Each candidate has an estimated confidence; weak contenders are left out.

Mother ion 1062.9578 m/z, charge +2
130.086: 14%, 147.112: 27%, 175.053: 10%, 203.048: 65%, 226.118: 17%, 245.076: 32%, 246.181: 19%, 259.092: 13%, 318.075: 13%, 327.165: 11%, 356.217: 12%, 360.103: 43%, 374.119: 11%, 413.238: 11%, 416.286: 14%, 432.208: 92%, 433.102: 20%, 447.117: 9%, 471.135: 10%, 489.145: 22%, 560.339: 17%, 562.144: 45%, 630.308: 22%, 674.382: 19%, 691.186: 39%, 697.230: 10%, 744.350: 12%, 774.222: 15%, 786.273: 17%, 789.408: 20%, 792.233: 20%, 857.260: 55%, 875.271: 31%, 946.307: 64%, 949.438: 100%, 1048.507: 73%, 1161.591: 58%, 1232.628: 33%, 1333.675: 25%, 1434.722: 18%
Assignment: [Acetyl]-C[Carbamidomethyl]DDEETTALVC[Carbamidomethyl]DNGSGLVK
Confidence: firm, 99%
Molecular formula: C84H137N23O37S2
Intensity explained: 76%
Cleavages seen: 16 of 18
Observed mass: 2123.901 Da
Stretches of unproven order: G14-S15, G16-L17
Fragment matches:
y1+: 147.112
y2+: 246.181
y4+: 416.286
y6+: 560.339
y7+: 674.382
y8+: 789.408
y9+: 949.438
y10+: 1048.507
y11+: 1161.591
y12+: 1232.628
y13+: 1333.675
y14+: 1434.722
b1+: 203.048
b2+: 318.075
b3+: 433.102
b4+: 562.144
b5+: 691.186
b6+: 792.233
y1-NH3+: 130.086
b6-H2O+: 774.222
b7-H2O+: 875.271
b8-H2O+: 946.307
a1+: 175.053
internal DE: 245.076
internal EE: 259.092
internal DDE: 360.103
internal DEE: 374.119
internal DDEE: 489.145

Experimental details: Organism(s): Homo sapiens. The enzyme used for digestion was trypsin. Ions fragmented via HCD.